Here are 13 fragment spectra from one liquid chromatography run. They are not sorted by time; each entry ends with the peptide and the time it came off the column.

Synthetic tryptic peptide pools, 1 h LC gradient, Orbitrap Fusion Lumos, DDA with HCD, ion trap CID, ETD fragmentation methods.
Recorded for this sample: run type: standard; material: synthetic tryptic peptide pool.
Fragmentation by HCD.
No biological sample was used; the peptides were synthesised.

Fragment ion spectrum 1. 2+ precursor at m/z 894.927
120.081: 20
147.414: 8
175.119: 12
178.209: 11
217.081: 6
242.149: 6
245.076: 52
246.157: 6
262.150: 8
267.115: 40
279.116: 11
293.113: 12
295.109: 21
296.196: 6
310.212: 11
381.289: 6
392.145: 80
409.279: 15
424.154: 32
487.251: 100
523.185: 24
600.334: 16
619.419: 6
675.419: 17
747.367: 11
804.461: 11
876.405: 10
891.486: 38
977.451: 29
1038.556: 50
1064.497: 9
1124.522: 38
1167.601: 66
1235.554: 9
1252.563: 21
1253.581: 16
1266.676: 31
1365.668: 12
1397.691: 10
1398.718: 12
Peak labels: [(175.119, "y1 +R"), (246.157, "y2 +A"), (675.419, "y6"), (804.461, "y7 +E"), (891.486, "y8 +S"), (1038.556, "y9 +F"), (1167.601, "y10 +E"), (1266.676, "y11 +V"), (1397.691, "y12 +M"), (245.076, "b2 +ED"), (392.145, "b3 +F"), (523.185, "b4 +M"), (217.081, "a2"), (279.116, "FM internal"), (120.081, "immonium F")]
ID: EDFMVEFSETSLKAR
Estimated probability: 99%
tR = 41.6 min

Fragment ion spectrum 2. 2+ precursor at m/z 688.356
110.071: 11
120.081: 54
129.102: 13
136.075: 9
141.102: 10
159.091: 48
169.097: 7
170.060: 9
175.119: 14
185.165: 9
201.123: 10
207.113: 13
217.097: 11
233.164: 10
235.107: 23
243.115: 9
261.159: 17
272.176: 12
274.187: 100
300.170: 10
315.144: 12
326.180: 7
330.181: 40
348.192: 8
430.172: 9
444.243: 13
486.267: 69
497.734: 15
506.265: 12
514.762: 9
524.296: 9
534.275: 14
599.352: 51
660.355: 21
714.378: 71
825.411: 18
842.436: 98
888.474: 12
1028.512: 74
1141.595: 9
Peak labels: [(175.119, "y1 +R"), (274.187, "y2 +V"), (486.267, "y4 +PD"), (599.352, "y5 +I"), (714.378, "y6 +D"), (842.436, "y7 +Q"), (1028.512, "y8 +W"), (514.762, "y8^2"), (1141.595, "y9 +L"), (235.107, "b2 +FS"), (348.192, "b3 +L"), (534.275, "b4 +W"), (825.411, "y7-NH3"), (217.097, "b2-H2O"), (330.181, "b3-H2O"), (207.113, "a2"), (201.123, "SL internal"), (272.176, "LW-CO internal"), (300.170, "LW internal"), (315.144, "WQ internal"), (430.172, "WQD internal"), (120.081, "immonium F"), (159.091, "immonium W")]
ID: FSLWQDIPDVR
Estimated probability: 99%
tR = 49.3 min

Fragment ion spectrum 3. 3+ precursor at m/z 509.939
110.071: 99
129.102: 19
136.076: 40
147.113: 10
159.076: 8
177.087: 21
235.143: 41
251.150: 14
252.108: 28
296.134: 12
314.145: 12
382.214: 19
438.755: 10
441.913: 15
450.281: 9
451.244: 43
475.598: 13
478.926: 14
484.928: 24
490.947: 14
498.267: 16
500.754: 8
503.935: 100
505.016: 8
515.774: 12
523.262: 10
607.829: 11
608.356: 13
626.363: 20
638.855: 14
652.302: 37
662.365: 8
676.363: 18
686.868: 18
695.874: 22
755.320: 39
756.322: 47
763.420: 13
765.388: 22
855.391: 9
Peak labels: [(177.087, "y2 +TG"), (314.145, "y3 +H"), (498.267, "y5 +AI"), (626.363, "y6 +K"), (763.420, "y7 +H"), (382.214, "y7^2"), (438.755, "y8^2 +I"), (638.855, "y12^2"), (695.874, "y13^2 +N"), (252.108, "b2 +HN"), (523.262, "b5 +SAL"), (652.302, "b6 +E"), (765.388, "b7 +I"), (515.774, "b9^2 +HK"), (607.829, "b11^2 +AI"), (676.363, "b12^2 +H"), (159.076, "y2-H2O"), (296.134, "y3-H2O"), (608.356, "y6-H2O"), (686.868, "y13-H2O^2"), (503.935, "prec-H2O^3"), (251.150, "IH internal"), (450.281, "IHKA internal"), (110.071, "immonium H")]
ID: HNSALEIHKAIHTG
Estimated probability: 99%
tR = 17.1 min

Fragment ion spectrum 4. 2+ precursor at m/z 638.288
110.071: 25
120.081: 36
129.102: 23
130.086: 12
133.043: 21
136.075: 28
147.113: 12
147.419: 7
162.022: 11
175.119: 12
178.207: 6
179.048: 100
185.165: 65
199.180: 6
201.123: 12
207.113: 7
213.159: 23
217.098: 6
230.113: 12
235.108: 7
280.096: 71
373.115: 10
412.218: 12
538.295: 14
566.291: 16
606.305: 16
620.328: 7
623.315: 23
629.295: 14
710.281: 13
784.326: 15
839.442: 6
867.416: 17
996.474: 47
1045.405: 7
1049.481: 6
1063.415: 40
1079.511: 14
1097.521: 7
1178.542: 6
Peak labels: [(179.048, "y1 +C(+57.02)"), (280.096, "y2 +T"), (710.281, "y6"), (1063.415, "y9 +DTH"), (213.159, "b2 +LV"), (566.291, "b5 +DTH"), (623.315, "b6 +G"), (996.474, "b9 +PFE"), (1097.521, "b10 +T"), (1045.405, "y9-H2O"), (1079.511, "b10-H2O"), (185.165, "a2"), (538.295, "a5"), (110.071, "immonium H"), (120.081, "immonium F"), (133.043, "immonium C(cam)")]
ID: LVDTHGPFETC(+57.02)
Estimated probability: 99%
tR = 30.4 min

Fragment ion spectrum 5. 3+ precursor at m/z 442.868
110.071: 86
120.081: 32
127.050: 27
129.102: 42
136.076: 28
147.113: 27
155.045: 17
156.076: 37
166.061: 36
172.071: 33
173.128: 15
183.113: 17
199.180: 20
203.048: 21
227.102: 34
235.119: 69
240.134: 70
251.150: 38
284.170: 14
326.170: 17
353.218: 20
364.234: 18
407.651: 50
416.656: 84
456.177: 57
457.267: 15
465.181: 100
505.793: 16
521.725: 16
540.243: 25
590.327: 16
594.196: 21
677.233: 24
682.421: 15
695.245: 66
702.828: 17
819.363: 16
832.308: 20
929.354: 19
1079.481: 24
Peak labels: [(156.076, "y1 +H"), (594.196, "y4 +YC(+57.02)D"), (695.245, "y5 +T"), (832.308, "y6 +H"), (416.656, "y6^2"), (929.354, "y7 +P"), (465.181, "y7^2"), (521.725, "y8^2 +L"), (172.071, "b2 +GN"), (127.050, "y2-H2O^2"), (677.233, "y5-H2O"), (407.651, "y6-H2O^2"), (456.177, "y7-H2O^2"), (155.045, "b2-NH3"), (235.119, "PH internal"), (110.071, "immonium H"), (136.076, "immonium Y")]
ID: GNILPHTYC(+57.02)DH
Estimated probability: 99%
tR = 24.1 min

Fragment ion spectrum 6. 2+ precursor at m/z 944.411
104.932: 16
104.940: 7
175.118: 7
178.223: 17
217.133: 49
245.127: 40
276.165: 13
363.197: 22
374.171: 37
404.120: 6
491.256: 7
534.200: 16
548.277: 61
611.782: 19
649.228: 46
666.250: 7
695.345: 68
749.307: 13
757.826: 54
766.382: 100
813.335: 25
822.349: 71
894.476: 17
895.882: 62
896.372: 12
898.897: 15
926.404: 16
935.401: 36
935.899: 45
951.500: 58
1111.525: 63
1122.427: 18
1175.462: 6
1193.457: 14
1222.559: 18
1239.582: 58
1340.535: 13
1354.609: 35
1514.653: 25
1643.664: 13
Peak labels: [(175.118, "y1 +R"), (276.165, "y2 +T"), (363.197, "y3 +S"), (491.256, "y4 +Q"), (548.277, "y5 +G"), (695.345, "y6 +F"), (766.382, "y7 +A"), (894.476, "y8 +K"), (951.500, "y9 +G"), (1111.525, "y10 +C(+57.02)"), (1239.582, "y11 +Q"), (1354.609, "y12 +D"), (1514.653, "y13 +C(+57.02)"), (757.826, "y13^2"), (1643.664, "y14 +E"), (822.349, "y14^2"), (895.882, "y15^2 +F"), (245.127, "b2 +PF"), (374.171, "b3 +E"), (534.200, "b4 +C(+57.02)"), (649.228, "b5 +D"), (1122.427, "b9"), (1193.457, "b10 +A"), (1340.535, "b11 +F"), (1222.559, "y11-NH3"), (611.782, "y11-NH3^2"), (749.307, "y13-NH3^2"), (813.335, "y14-H2O^2"), (1175.462, "b10-H2O"), (217.133, "a2"), (935.401, "prec-H2O^2"), (935.899, "prec-NH3^2"), (404.120, "C(+57.02)DQ internal"), (896.372, "y15^2 M+1")]
ID: PFEC(+57.02)DQC(+57.02)GKAFGQSTR
Estimated probability: 99%
tR = 22.3 min

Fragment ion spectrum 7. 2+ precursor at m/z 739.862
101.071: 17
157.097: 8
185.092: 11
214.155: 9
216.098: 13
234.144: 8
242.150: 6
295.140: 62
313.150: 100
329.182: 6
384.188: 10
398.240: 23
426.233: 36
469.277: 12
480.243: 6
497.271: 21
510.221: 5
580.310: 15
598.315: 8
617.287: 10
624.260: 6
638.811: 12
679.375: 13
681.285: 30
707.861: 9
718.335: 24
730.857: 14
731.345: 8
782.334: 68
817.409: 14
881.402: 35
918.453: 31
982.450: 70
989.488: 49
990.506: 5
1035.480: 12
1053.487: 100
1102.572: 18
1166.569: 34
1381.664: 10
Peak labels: [(234.144, "y2 +SK"), (510.221, "y4 +M(+15.99)E"), (624.260, "y5 +N"), (681.285, "y6 +G"), (782.334, "y7 +T"), (881.402, "y8 +V"), (982.450, "y9 +T"), (1053.487, "y10 +A"), (1166.569, "y11 +I"), (1381.664, "y13 +SQ"), (185.092, "b2 +PS"), (313.150, "b3 +Q"), (426.233, "b4 +I"), (497.271, "b5 +A"), (598.315, "b6 +T"), (617.287, "y6-CH4SO"), (718.335, "y7-CH4SO"), (817.409, "y8-CH4SO"), (918.453, "y9-CH4SO"), (989.488, "y10-CH4SO"), (1035.480, "y10-H2O"), (1102.572, "y11-CH4SO"), (638.811, "y12-H2O^2"), (295.140, "b3-H2O"), (480.243, "b5-NH3"), (580.310, "b6-H2O"), (679.375, "b7-H2O"), (157.097, "a2"), (398.240, "a4"), (469.277, "a5"), (707.861, "prec-CH4SO^2"), (730.857, "prec-H2O^2"), (731.345, "prec-NH3^2"), (214.155, "QI-CO internal"), (216.098, "SQ internal"), (242.150, "QI internal"), (329.182, "SQI internal"), (101.071, "immonium Q"), (990.506, "y10-CH4SO M+1")]
ID: PSQIATVTGNM(+15.99)ESK
Estimated probability: 99%
tR = 19.9 min

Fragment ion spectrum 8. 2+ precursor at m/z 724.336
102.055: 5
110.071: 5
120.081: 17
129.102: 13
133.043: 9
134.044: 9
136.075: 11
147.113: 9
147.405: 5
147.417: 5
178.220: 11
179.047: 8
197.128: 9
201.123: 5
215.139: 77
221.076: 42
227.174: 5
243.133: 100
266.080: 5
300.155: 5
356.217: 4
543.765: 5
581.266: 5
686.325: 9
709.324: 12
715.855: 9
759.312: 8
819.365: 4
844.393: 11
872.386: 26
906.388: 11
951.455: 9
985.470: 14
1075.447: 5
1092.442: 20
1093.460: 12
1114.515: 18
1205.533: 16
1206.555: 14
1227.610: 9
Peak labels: [(134.044, "y1 +D"), (221.076, "y2 +S"), (819.365, "y7"), (906.388, "y8 +S"), (1092.442, "y10 +GE"), (1205.533, "y11 +L"), (243.133, "b2 +LE"), (356.217, "b3 +L"), (686.325, "b7"), (951.455, "b9 +HQ"), (1114.515, "b10 +Y"), (1227.610, "b11 +L"), (1075.447, "y10-NH3"), (215.139, "a2"), (201.123, "LS internal"), (300.155, "ELG internal"), (102.055, "immonium E"), (110.071, "immonium H"), (136.075, "immonium Y"), (1093.460, "y10 M+1"), (1206.555, "y11 M+1")]
ID: LELGESGHQYLSD
Estimated probability: 99%
tR = 32.3 min

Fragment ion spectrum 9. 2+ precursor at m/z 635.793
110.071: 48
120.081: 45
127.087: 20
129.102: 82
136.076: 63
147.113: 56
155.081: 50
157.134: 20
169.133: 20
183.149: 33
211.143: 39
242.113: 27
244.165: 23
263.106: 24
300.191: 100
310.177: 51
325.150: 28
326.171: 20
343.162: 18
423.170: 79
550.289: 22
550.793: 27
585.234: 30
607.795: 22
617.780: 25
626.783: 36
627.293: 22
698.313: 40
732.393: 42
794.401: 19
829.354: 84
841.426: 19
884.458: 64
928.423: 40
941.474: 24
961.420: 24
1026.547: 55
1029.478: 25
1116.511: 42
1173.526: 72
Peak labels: [(147.113, "y1 +K"), (310.177, "y2 +Y"), (585.234, "y4 +C(+57.02)D"), (698.313, "y5 +L"), (829.354, "y6 +M"), (928.423, "y7 +V"), (1029.478, "y8 +T"), (1116.511, "y9 +S"), (1173.526, "y10 +G"), (155.081, "b2 +PG"), (242.113, "b3 +S"), (343.162, "b4 +T"), (961.420, "b9"), (129.102, "y1-H2O"), (325.150, "b4-H2O"), (127.087, "a2"), (626.783, "prec-H2O^2"), (136.076, "immonium Y"), (627.293, "prec-H2O^2 M+1")]
ID: PGSTVMLC(+57.02)DYK
Estimated probability: 99%
tR = 29.4 min

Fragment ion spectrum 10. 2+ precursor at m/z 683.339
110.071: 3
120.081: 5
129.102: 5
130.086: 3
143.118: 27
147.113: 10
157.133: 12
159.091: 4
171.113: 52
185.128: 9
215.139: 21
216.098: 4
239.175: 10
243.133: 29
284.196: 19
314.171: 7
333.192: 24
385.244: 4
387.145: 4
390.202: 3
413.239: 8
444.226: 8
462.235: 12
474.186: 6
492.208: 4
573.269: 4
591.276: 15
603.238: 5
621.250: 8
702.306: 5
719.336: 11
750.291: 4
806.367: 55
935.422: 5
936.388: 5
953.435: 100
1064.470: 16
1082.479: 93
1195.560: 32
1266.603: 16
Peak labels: [(147.113, "y1 +K"), (333.192, "y2 +W"), (462.235, "y3 +E"), (591.276, "y4 +E"), (719.336, "y5 +Q"), (806.367, "y6 +S"), (953.435, "y7 +F"), (1082.479, "y8 +E"), (1195.560, "y9 +I"), (1266.603, "y10 +A"), (171.113, "b2 +VA"), (284.196, "b3 +I"), (413.239, "b4 +E"), (129.102, "y1-H2O"), (130.086, "y1-NH3"), (444.226, "y3-H2O"), (573.269, "y4-H2O"), (702.306, "y5-NH3"), (935.422, "y7-H2O"), (1064.470, "y8-H2O"), (143.118, "a2"), (385.244, "a4"), (157.133, "AI-CO internal"), (185.128, "AI internal"), (215.139, "IE-CO internal"), (216.098, "SQ internal"), (243.133, "IE internal"), (314.171, "AIE internal"), (387.145, "QEE internal"), (390.202, "IEF internal"), (474.186, "SQEE internal"), (492.208, "EFSQ internal"), (120.081, "immonium F"), (159.091, "immonium W")]
ID: VAIEFSQEEWK
Estimated probability: 99%
tR = 37.8 min

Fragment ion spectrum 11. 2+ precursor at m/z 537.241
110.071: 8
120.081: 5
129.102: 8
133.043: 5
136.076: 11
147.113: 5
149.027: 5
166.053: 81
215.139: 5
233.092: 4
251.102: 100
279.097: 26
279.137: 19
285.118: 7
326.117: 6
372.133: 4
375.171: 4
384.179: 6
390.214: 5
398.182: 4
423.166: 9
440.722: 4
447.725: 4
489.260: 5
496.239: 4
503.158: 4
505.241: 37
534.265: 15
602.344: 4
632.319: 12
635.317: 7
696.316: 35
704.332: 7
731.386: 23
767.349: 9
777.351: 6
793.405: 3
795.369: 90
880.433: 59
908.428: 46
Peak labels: [(166.053, "y1 +M(+15.99)"), (279.137, "y2 +I"), (696.316, "y5 +RTC(+57.02)"), (279.097, "b2 +DY"), (534.265, "b4 +VR"), (635.317, "b5 +T"), (908.428, "b7 +C(+57.02)I"), (215.139, "y2-CH4SO"), (375.171, "y3-CH4SO"), (632.319, "y5-CH4SO"), (731.386, "y6-CH4SO"), (251.102, "a2"), (880.433, "a7"), (505.241, "prec-CH4SO^2"), (133.043, "immonium C(cam)"), (136.076, "immonium Y")]
ID: DYVRTC(+57.02)IM(+15.99)
Estimated probability: 99%
tR = 24.5 min

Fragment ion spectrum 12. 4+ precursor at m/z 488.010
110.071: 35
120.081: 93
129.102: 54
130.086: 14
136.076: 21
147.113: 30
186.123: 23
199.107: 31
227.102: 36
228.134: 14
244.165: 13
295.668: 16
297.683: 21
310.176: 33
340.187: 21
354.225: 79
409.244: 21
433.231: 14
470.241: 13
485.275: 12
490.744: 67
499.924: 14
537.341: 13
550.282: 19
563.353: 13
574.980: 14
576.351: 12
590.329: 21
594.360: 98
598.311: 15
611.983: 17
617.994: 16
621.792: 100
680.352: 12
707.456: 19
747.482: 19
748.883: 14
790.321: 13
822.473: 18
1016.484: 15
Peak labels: [(147.113, "y1 +K"), (310.176, "y2 +Y"), (409.244, "y3 +V"), (537.341, "y4 +K"), (594.360, "y5 +G"), (297.683, "y5^2"), (354.225, "y6^2 +I"), (822.473, "y7 +D"), (485.275, "y8^2 +F"), (680.352, "y11^2 +FQD"), (748.883, "y12^2 +H"), (574.980, "y14^3 +LL"), (617.994, "y15^3 +E"), (227.102, "b2 +PE"), (340.187, "b3 +L"), (590.329, "b5 +LH"), (295.668, "b5^2"), (433.231, "b7^2 +FQ"), (490.744, "b8^2 +D"), (621.792, "b10^2 +FD"), (129.102, "y1-H2O"), (130.086, "y1-NH3"), (199.107, "a2"), (186.123, "GK internal"), (110.071, "immonium H"), (120.081, "immonium F"), (136.076, "immonium Y")]
ID: PELLHFQDFDIGKVYK
Estimated probability: 99%
tR = 46.4 min

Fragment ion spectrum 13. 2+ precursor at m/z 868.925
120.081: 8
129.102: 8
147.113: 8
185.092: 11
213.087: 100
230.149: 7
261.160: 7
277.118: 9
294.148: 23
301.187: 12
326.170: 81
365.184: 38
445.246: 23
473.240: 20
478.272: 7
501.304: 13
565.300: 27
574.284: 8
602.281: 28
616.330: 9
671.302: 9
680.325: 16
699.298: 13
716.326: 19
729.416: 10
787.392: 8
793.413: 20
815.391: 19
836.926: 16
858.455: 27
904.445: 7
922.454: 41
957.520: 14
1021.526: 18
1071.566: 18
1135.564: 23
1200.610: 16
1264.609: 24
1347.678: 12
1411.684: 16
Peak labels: [(147.113, "y1 +K"), (294.148, "y2 +M(+15.99)"), (365.184, "y3 +A"), (478.272, "y4 +I"), (565.300, "y5 +S"), (680.325, "y6 +D"), (793.413, "y7 +L"), (922.454, "y8 +E"), (1021.526, "y9 +V"), (1135.564, "y10 +N"), (1264.609, "y11 +E"), (1411.684, "y12 +F"), (213.087, "b2 +PD"), (326.170, "b3 +L"), (473.240, "b4 +F"), (602.281, "b5 +E"), (716.326, "b6 +N"), (815.391, "b7 +V"), (129.102, "y1-H2O"), (230.149, "y2-CH4SO"), (277.118, "y2-NH3"), (301.187, "y3-CH4SO"), (501.304, "y5-CH4SO"), (616.330, "y6-CH4SO"), (729.416, "y7-CH4SO"), (858.455, "y8-CH4SO"), (904.445, "y8-H2O"), (957.520, "y9-CH4SO"), (1071.566, "y10-CH4SO"), (1200.610, "y11-CH4SO"), (1347.678, "y12-CH4SO"), (699.298, "b6-NH3"), (185.092, "a2"), (445.246, "a4"), (574.284, "a5"), (787.392, "a7"), (836.926, "prec-CH4SO^2"), (261.160, "LF internal"), (120.081, "immonium F")]
ID: PDLFENVELDSIAM(+15.99)K
Estimated probability: 99%
tR = 46.4 min